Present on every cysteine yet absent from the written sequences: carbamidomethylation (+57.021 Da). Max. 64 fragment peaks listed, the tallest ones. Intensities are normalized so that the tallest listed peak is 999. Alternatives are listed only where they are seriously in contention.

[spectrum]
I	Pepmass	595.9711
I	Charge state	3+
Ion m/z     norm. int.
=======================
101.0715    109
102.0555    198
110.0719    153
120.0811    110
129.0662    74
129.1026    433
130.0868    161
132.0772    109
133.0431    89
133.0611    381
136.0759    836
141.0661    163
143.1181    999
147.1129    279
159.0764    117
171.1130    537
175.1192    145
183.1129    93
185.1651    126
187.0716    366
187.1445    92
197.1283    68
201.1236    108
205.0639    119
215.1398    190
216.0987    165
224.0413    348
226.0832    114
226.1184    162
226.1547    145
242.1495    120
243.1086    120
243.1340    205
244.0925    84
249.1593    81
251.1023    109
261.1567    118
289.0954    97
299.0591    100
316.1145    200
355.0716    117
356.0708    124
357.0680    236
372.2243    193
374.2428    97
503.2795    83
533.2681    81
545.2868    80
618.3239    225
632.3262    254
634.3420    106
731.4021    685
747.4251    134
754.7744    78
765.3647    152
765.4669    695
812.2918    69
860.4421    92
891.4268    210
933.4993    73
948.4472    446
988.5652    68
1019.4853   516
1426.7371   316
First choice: ADEVDYTNLPAPKPQK 90%
Theoretical neutral mass: 1784.8945 Da
Intensity explained: 28%
Taxon: Trypanosoma brucei
Neutral mass: 1784.891 Da
Fragment ions:
m/z 101.0715: immonium Q
m/z 102.0555: immonium E
m/z 129.1026: y1-H2O
m/z 130.0868: y1-NH3
m/z 136.0759: immonium Y
m/z 147.1129: y1
m/z 159.0764: a2
m/z 187.0716: b2
m/z 242.1495: y4-NH3++
m/z 316.1145: b3
m/z 372.2243: y3
m/z 765.4669: y7

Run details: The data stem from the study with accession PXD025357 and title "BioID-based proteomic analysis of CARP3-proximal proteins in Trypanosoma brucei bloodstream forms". This one is from Trypanosoma brucei. The sample: material: cells; time: bloodstream form. Digest: trypsin. Instrument = Q Exactive. Multiply charged fragments may be listed at their singly charged m/z, since the data were charge-deconvoluted.